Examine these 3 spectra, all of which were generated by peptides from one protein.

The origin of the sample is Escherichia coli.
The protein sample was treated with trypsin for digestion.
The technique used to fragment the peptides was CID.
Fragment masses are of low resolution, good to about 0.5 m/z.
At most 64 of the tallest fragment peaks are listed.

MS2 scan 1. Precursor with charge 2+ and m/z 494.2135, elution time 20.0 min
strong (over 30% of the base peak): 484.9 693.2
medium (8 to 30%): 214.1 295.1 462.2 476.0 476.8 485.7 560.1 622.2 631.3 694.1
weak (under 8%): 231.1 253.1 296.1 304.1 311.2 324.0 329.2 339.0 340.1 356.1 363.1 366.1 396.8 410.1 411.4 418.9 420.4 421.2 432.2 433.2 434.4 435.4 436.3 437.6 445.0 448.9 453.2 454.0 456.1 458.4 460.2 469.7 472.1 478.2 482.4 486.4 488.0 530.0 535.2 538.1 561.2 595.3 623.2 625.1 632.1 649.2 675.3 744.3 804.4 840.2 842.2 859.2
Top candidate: FM[Oxidation]ASGDTSR
How sure: very strong
Peak identities: precursor-H2O^2 = 484.9, y7 = 693.2, b2 = 295.1, y6 = 622.2, y7+i = 694.1, y5 = 535.2, b3 = 366.1, b4 = 453.2, y3 = 363.1, b6 = 625.1, y6+i = 623.2, y4-H2O = 460.2, y4 = 478.2, y7-H2O = 675.3

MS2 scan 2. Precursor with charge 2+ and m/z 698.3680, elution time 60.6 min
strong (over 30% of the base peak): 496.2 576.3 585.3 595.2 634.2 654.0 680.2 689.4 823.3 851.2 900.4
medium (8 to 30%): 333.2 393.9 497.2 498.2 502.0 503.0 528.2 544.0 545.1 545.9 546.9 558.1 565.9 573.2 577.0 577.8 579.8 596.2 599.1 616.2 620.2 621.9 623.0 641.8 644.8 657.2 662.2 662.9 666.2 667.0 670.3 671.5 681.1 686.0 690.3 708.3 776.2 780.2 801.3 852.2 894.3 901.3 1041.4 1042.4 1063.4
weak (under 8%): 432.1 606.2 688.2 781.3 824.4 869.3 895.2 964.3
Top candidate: LLQM[Oxidation]ADLVYTGR
How sure: very strong
Peak identities: y4 = 496.2, y10^2 = 585.3, precursor-H2O^2 = 689.4, b8 = 900.4, y5 = 595.2, y7 = 823.3, y8 = 894.3, y9 = 1041.4, y6 = 708.3, b7 = 801.3, b8+i = 901.3, y3 = 333.2, b9 = 1063.4, y11^2 = 641.8, b5 = 573.2, y4+i = 497.2, y9+i = 1042.4, b4 = 502.0, b6-H2O = 670.3, y5+i = 596.2, b6 = 688.2, y7+i = 824.4, y8+i = 895.2

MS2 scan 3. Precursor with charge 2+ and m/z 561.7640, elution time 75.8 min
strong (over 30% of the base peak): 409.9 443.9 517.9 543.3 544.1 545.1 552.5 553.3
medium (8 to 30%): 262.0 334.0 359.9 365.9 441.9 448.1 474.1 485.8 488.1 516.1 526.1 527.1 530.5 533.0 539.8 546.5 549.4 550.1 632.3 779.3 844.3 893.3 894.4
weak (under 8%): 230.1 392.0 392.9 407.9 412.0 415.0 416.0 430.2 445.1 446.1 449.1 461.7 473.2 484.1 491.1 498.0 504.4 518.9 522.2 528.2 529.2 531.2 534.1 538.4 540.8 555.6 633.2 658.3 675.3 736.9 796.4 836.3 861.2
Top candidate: DNGGFALWDK
How sure: very strong
Peak identities: b6-NH3 = 545.1, precursor-H2O^2 = 552.5, b6-H2O or y4-NH3 = 544.1, y3 = 448.1, y5 = 632.3, y8 = 893.3, b5-NH3 = 474.1, y8+i = 894.4, y2 = 262.0, y6 = 779.3, b8-NH3 = 844.3, y5+i = 633.2, b5 = 491.1, y7 = 836.3, b7-NH3 = 658.3, b7 = 675.3, y3+i = 449.1, b8 = 861.2, y3-H2O = 430.2, b5-H2O = 473.2, b2 = 230.1

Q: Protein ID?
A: Alpha-2-macroglobulin (yfhM, P76578).